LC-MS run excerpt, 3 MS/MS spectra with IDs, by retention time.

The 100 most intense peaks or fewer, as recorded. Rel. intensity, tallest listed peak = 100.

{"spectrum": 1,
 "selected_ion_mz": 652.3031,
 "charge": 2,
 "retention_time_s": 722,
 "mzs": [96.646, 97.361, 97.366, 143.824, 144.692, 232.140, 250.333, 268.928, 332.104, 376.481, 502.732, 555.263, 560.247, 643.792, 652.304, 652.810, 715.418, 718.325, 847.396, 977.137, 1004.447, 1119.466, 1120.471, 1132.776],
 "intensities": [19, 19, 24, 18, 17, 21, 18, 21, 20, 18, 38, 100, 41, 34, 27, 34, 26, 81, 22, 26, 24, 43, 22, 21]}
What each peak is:
- 232.140: y2
- 555.263: y5
- 718.325: y6
- 1004.447: y9
- 502.732: y9^2
- 1119.466: y10
- 560.247: y10^2
- 643.792: precursor-NH3^2
- 652.304: precursor^2
- 652.810: precursor^2 iso1
- 1120.471: y10 iso1
Top hit: LADGTQYGHEGR (fairly confident)
PTMs: none
Share of listed intensity explained: 63%

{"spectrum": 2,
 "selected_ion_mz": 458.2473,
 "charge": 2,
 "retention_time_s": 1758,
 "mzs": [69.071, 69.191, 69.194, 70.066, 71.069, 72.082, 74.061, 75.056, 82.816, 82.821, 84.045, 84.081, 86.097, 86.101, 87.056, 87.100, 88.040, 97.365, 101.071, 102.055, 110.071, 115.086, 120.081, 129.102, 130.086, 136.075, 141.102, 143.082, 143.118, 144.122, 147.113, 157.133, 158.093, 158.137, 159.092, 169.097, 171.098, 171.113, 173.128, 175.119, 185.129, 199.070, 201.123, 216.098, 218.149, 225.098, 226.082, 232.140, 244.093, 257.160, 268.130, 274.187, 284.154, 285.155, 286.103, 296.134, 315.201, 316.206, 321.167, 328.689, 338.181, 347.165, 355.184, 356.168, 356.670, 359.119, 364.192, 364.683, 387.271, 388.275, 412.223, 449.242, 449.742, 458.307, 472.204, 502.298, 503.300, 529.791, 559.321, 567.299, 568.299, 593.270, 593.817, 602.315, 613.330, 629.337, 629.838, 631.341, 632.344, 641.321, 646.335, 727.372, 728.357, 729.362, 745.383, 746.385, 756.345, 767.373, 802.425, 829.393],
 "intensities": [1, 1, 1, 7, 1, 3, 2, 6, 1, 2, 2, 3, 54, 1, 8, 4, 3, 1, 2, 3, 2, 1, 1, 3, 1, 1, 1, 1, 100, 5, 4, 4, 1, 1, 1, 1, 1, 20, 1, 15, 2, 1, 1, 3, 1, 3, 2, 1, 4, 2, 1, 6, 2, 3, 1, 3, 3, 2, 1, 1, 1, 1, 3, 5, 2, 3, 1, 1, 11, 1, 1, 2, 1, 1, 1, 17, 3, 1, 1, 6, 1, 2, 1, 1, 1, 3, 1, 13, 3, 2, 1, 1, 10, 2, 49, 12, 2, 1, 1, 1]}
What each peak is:
- 175.119: y1
- 274.187: y2
- 387.271: y3
- 502.298: y4
- 631.341: y5
- 745.383: y6
- 171.113: b2
- 285.155: b3
- 158.093: y1-NH3
- 613.330: y5-H2O
- 727.372: y6-H2O
- 728.357: y6-NH3
- 364.192: y6-H2O^2
- 364.683: y6-NH3^2
- 268.130: b3-NH3
- 143.118: a2
- 257.160: a3
- 449.242: precursor-H2O^2
- 216.098: int NE-CO
- 226.082: int NE-H2O
- 244.093: int NE
- 359.119: int NED
- 472.204: int INED
- 72.082: imm V
- 84.045: imm E-H2O
- 86.097: imm L/I
- 87.056: imm N
- 88.040: imm D
- 102.055: imm E
- 87.100: imm L/I iso1
- 144.122: a2 iso1
- 388.275: y3 iso1
- 449.742: precursor-H2O^2 iso1
- 503.300: y4 iso1
- 632.344: y5 iso1
- 729.362: y6-NH3 iso1
- 746.385: y6 iso1
Top hit: GINEDIVR (confident)
PTMs: none
Share of listed intensity explained: 78%

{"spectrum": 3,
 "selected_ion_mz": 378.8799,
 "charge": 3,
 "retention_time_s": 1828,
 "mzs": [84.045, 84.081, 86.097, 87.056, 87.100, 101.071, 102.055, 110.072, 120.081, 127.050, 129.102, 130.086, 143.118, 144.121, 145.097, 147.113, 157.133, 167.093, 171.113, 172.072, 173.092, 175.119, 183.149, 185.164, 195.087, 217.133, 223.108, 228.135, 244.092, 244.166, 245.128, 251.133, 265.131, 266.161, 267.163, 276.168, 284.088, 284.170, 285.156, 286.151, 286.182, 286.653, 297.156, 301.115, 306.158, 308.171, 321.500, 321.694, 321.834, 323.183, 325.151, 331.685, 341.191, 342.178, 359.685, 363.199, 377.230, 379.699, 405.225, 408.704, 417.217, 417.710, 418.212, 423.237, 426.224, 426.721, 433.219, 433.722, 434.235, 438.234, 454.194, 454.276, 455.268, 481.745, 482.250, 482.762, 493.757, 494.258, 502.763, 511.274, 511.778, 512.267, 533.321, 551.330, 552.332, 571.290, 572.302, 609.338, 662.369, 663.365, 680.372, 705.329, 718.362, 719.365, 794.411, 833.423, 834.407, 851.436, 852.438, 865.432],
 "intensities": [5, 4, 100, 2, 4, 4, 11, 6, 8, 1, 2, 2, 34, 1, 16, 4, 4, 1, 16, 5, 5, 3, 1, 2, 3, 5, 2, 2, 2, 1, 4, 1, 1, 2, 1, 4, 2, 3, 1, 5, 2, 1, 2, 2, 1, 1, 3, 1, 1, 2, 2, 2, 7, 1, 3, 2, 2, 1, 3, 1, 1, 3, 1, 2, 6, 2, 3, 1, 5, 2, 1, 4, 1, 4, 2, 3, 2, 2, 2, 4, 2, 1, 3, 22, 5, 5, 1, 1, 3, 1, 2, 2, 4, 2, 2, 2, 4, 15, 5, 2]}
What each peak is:
- 147.113: y1
- 284.170: y2
- 341.191: y3
- 454.276: y4
- 551.330: y5
- 276.168: y5^2
- 680.372: y6
- 794.411: y7
- 851.436: y8
- 426.224: y8^2
- 482.762: y9^2
- 511.274: y10^2
- 171.113: b2
- 129.102: y1-H2O
- 130.086: y1-NH3
- 266.161: y2-H2O
- 323.183: y3-H2O
- 662.369: y6-H2O
- 331.685: y6-H2O^2
- 833.423: y8-H2O
- 834.407: y8-NH3
- 417.217: y8-H2O^2
- 417.710: y8-NH3^2
- 502.763: y10-NH3^2
- 438.234: b5-NH3
- 143.118: a2
- 167.093: int GH-CO
- 172.072: int GN
- 195.087: int GH
- 228.135: int GLG
- 244.092: int NE
- 285.156: int LGN
- 301.115: int GNE
- 308.171: int LGH
- 342.178: int GLGN
- 405.225: int PLGH
- 84.045: imm E-H2O
- 84.081: imm K-NH3
- 86.097: imm L/I
- 87.056: imm N
- 102.055: imm E
- 110.072: imm H
- 87.100: imm L/I iso1
- 144.121: a2 iso1
- 418.212: y8-NH3^2 iso1
- 511.778: y10^2 iso1
- 552.332: y5 iso1
- 852.438: y8 iso1
Top hit: IGLGNEPLGHK (confident)
PTMs: none
Share of listed intensity explained: 70%

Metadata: The sample was obtained from Paracoccus denitrificans SD1. Sample details: material: cells. Protease for the digest: trypsin. For these measurements the instrument was Orbitrap Exploris 480 and fragmentation was done by HCD.